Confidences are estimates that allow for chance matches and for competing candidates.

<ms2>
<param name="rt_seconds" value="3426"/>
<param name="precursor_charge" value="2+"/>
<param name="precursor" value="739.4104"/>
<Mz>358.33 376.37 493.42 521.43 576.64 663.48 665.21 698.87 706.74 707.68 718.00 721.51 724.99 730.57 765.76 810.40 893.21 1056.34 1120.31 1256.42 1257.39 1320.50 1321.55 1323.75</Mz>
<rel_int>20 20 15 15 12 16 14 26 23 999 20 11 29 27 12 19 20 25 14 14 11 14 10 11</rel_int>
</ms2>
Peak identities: 730.57 (p-H2O++), 376.37 (y1)
Assignment: (+229.16)-QYM(+15.99)FSSLK(+229.16) (prob. 0.90)
Precursor mass error: +0.7 ppm
Explained intensity: 3%
Measured neutral mass: 1476.806 Da
Order not fixed by the main ion series: Q1-L7

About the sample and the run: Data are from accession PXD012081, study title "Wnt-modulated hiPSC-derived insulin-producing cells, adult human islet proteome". The sample was sourced from Homo sapiens. Sample details: run type: fraction series; material: hiPSC-derived pancreatic endocrine cells and adult pancreatic islets (mixed in TMT pool); extract: basic pH reversed-phase peptide fraction. The proteins had been digested by trypsin. The spectra come from Orbitrap Fusion, and fragmentation was by CID. Fragments were measured at unit resolution, so match them within 0.5 m/z.